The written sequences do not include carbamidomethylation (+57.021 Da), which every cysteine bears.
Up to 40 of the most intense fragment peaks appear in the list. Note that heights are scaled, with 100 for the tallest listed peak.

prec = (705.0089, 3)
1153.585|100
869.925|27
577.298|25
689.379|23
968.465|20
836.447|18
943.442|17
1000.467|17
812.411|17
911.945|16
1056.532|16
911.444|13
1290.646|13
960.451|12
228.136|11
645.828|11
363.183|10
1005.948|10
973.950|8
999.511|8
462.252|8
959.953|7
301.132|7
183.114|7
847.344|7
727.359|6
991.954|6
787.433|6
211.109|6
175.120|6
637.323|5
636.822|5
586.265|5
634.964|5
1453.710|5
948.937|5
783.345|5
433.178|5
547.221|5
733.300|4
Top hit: INM[Oxidation]DK[Acetyl]YHPGYFGK[Acetyl]VGMR
Match probability: 90%
Modified residues: oxidation on M3, acetylation on K5 and acetylation on K13; Chemical formula: C95H141N25O26S2; Theoretical neutral mass: 2111.9921 Da; Mass error: +6.0 ppm; Share of listed intensity explained: 83%
Interpreted peaks:
1153.585|100 <y10>
869.925|27 <y14++>
577.298|25 <y10++>
689.379|23 <y6>
968.465|20 <y16-CH4SO++>
836.447|18 <y7>
943.442|17 <y15++>
1000.467|17 <y16++>
812.411|17 <y13++>
911.945|16 <y15-CH4SO++ M+1>
1056.532|16 <y9>
911.444|13 <y15-CH4SO++>
1290.646|13 <y11>
960.451|12 <n/a>
228.136|11 <b2>
645.828|11 <y11++>
363.183|10 <y3>
1005.948|10 <n/a>
973.950|8 <n/a>
999.511|8 <y8>
462.252|8 <y4>
959.953|7 <n/a>
301.132|7 <int. YH>
183.114|7 <n/a>
847.344|7 <n/a>
727.359|6 <y12++>
991.954|6 <y16-NH3++>
787.433|6 <n/a>
211.109|6 <b2-NH3>
175.120|6 <y1>
637.323|5 <n/a>
636.822|5 <n/a>
586.265|5 <int. DK[Acetyl]YH>
634.964|5 <n/a>
1453.710|5 <y12>
948.937|5 <n/a>
783.345|5 <n/a>
433.178|5 <int. M[Oxidation]DK[Acetyl]>
547.221|5 <int. NM[Oxidation]DK[Acetyl]>
733.300|4 <n/a>

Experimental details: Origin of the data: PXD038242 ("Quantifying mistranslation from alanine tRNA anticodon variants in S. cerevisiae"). The sample was obtained from Saccharomyces cerevisiae. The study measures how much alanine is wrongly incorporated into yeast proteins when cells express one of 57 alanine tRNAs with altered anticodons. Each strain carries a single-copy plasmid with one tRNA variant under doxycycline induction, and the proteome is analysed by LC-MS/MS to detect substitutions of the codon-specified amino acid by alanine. Sample conditions: material: cells; medium: medium lacking leucine and uracil. The protein sample was treated with trypsin for digestion. Fragment spectra were generated by HCD and measured on Orbitrap Eclipse.